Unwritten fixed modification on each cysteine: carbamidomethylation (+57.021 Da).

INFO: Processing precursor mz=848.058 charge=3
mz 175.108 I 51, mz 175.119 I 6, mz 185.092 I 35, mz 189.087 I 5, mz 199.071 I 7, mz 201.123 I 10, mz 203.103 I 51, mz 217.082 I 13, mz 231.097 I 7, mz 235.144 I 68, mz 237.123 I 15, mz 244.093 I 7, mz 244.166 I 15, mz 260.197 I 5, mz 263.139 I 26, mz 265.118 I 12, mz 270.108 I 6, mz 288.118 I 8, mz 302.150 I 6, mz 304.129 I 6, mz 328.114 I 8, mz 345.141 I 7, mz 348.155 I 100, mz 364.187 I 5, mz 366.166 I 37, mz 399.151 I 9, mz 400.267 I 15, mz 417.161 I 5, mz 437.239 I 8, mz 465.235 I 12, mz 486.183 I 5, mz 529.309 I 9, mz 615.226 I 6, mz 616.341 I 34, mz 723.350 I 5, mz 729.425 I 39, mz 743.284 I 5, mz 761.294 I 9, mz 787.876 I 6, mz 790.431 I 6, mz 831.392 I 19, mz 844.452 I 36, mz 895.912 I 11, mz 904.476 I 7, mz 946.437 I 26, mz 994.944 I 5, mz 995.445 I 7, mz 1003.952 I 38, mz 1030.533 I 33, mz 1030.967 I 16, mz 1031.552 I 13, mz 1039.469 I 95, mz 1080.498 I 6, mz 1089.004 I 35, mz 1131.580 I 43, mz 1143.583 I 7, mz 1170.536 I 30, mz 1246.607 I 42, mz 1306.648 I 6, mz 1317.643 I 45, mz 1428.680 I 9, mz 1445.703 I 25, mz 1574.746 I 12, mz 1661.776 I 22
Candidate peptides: {"TTYVADTESEQADTWDLSERPK": "firm, 99%"}
Modified residues: none
Calculated monoisotopic mass: 2541.1507 Da
Bond coverage: 19 of 21
Source protein: Nibrin (NBN, O60934)
Position in protein: 361-382
Species: Homo sapiens
Residues the ladder does not order: P21-K22
Fragment assignments: 175.108 -> a2, 185.092 -> b2-H2O, 189.087 -> int(DT-CO), 199.071 -> int(DT-H2O), 201.123 -> int(LS), 203.103 -> b2, 217.082 -> int(DT), 231.097 -> int(TE), 235.144 -> int(YV-CO), 237.123 -> int(TY-CO), 244.166 -> y2, 263.139 -> int(YV), 265.118 -> int(TY), 270.108 -> int(ADT-H2O), 288.118 -> int(ADT), 345.141 -> int(SEQ), 348.155 -> b3-H2O, 364.187 -> int(TYV), 366.166 -> b3, 400.267 -> y3, 417.161 -> int(ADTE), 437.239 -> a4, 465.235 -> b4, 529.309 -> y4, 616.341 -> y5, 723.350 -> y12 2+, 729.425 -> y6, 787.876 -> y13 2+, 831.392 -> y14 2+, 844.452 -> y7, 895.912 -> y15 2+, 946.437 -> y16 2+, 994.944 -> y17-H2O 2+, 995.445 -> y17-NH3 2+, 1003.952 -> y17 2+, 1030.533 -> y8, 1039.469 -> y18 2+, 1080.498 -> y19-NH3 2+, 1089.004 -> y19 2+, 1131.580 -> y9, 1170.536 -> y20 2+, 1246.607 -> y10, 1317.643 -> y11, 1428.680 -> y12-NH3, 1445.703 -> y12, 1574.746 -> y13, 1661.776 -> y14

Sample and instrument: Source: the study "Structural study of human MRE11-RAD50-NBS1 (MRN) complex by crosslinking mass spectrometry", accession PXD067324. The sample under study is from Homo sapiens. Crosslinking mass spectrometry of purified recombinant human MRE11-RAD50-NBS1 (MRN) complex bound to DNA in the presence of ATM, to support cryo-EM structural models of DNA end sensing. One crosslinked gel sample was injected twice with two stepped collision energy settings. Conditions of this sample: material: purified recombinant MRN complex with ATM and DNA; strain: Expi293F (expression host); treatment: BS3 crosslinking with 80 bp dsDNA, ATP and ATM; extract: in-gel trypsin digest. The enzyme used for digestion was trypsin. Acquisition was done on Orbitrap Exploris 480. The peak lists were processed by MaxQuant, which moves fragments of known charge to their 1+ m/z.